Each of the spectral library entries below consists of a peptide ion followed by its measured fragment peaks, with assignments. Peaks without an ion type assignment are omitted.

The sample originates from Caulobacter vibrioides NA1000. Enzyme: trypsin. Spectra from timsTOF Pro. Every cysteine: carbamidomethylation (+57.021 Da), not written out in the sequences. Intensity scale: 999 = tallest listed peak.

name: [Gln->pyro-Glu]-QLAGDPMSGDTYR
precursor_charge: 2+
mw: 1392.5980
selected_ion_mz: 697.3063
# Ion m/z	intensity	Ion
244.091	101	internal AGD
296.157	97	b3
316.130	60	internal PMS
353.184	57	b4
422.207	60	y3-NH3
454.700	100	y8-H2O++
463.702	368	y8++
468.206	146	b5
512.208	32	y9-H2O++
565.260	118	b6
611.283	118	y5
678.292	31	b7-H2O
680.300	76	y6-H2O
829.348	60	y7
926.399	999	y8
1041.425	122	y9
1169.481	108	y11
Assignment confidence: 99%

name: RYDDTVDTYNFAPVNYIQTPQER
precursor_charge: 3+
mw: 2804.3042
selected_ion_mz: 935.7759
# Ion m/z	intensity	Ion
529.273	297	y4
556.235	183	b9-H2O++
630.316	320	y5
695.798	343	b11++
696.299	427	b11++ M+1
715.378	85	internal PVNYIQ
758.380	186	y6
779.848	75	b13++
865.369	117	b7
871.461	307	y7
929.767	96	prec-H2O+++
966.405	82	b8
1034.524	71	y8
1129.482	73	b9
1130.509	66	b19-NH3++
1148.579	102	y9
1243.518	295	b10
1344.691	999	y11
1390.609	51	b11
1415.721	246	y12
1443.610	310	b12-H2O
1461.626	560	b12
1753.768	59	b15-H2O
1771.810	55	b15
2047.936	159	b17
2176.000	371	b18
2277.038	494	b19
Assignment confidence: 99%

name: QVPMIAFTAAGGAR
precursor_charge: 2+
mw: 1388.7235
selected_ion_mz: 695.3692
# Ion m/z	intensity	Ion
360.193	45	y4
431.233	84	y5
439.201	28	b4-NH3
502.279	39	y6
569.316	58	b5
603.320	33	y7
732.373	28	y8-H2O
750.390	134	y8
770.388	35	b7-NH3
821.425	235	y9
934.509	126	y10
1065.546	38	y11
1162.602	999	y12
Assignment confidence: 99%

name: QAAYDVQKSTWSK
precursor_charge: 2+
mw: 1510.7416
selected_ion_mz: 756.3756
# Ion m/z	intensity	Ion
234.145	23	y2
253.130	15	b3-H2O
271.142	36	b3
482.266	37	y8++
521.267	23	y4
608.303	19	y5
631.295	23	b11-NH3++
736.400	34	y6
847.425	29	y7-NH3
1078.549	67	y9
1312.656	108	y11
1511.747	999	prec
Assignment confidence: 99%

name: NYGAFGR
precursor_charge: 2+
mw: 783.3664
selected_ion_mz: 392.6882
# Ion m/z	intensity	Ion
215.111	29	y2-NH3
232.139	132	y2
250.119	78	a2
278.112	33	b2
318.102	15	b3-NH3
333.156	34	internal GAFG
362.181	75	y3-NH3
379.207	234	y3
433.216	40	y4-NH3
450.242	324	y4
490.243	56	y5-NH3
507.265	999	y5
670.332	107	y6
Assignment confidence: 99%